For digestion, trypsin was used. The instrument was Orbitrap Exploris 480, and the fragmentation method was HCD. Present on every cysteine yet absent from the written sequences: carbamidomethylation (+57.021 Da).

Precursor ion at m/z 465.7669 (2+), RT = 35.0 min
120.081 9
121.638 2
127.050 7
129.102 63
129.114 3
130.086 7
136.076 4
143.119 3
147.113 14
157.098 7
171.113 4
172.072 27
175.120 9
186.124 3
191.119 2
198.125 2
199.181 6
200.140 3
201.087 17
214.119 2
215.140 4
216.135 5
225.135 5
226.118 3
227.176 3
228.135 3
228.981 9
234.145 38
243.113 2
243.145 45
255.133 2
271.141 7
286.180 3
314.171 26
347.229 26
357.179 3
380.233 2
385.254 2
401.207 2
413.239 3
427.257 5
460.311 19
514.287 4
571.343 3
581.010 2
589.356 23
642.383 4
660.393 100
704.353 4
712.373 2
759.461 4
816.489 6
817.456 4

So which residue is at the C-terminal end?
It is lysine (K).

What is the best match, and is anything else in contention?
- GGGVAEILSK | 99%

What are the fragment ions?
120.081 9 ?
121.638 2 ?
127.050 7 ?
129.102 63 y1-H2O
129.114 3 ?
130.086 7 y1-NH3
136.076 4 ?
143.119 3 int. VA-CO
147.113 14 y1
157.098 7 int. GV
171.113 4 int. VA
172.072 27 b3
175.120 9 ?
186.124 3 ?
191.119 2 ?
198.125 2 ?
199.181 6 int. IL-CO
200.140 3 ?
201.087 17 int. AE
214.119 2 int. GGV
215.140 4 ?
216.135 5 y2-H2O
225.135 5 ?
226.118 3 ?
227.176 3 int. IL
228.135 3 int. GVA
228.981 9 ?
234.145 38 y2
243.113 2 ?
243.145 45 a4
255.133 2 ?
271.141 7 b4
286.180 3 y5-H2O^2
314.171 26 int. AEI
347.229 26 y3
357.179 3 int. GVAE
380.233 2 y7^2
385.254 2 ?
401.207 2 ?
413.239 3 int. VAEI
427.257 5 int. AEIL
460.311 19 y4
514.287 4 ?
571.343 3 y5-H2O
581.010 2 ?
589.356 23 y5
642.383 4 y6-H2O
660.393 100 y6
704.353 4 ?
712.373 2 ?
759.461 4 y7
816.489 6 y8
817.456 4 ?

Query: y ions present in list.
y1, y2, y3, y4, y5, y6, y7 and y8.

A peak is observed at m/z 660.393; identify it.
The peak at m/z 660.393 is assigned to y6, which represents the last 6 residues (AEILSK), charge 1+.

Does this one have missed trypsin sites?
None were missed.

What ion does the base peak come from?
For m/z 660.393, the assignment is y6: the last 6 residues (AEILSK), charge 1+.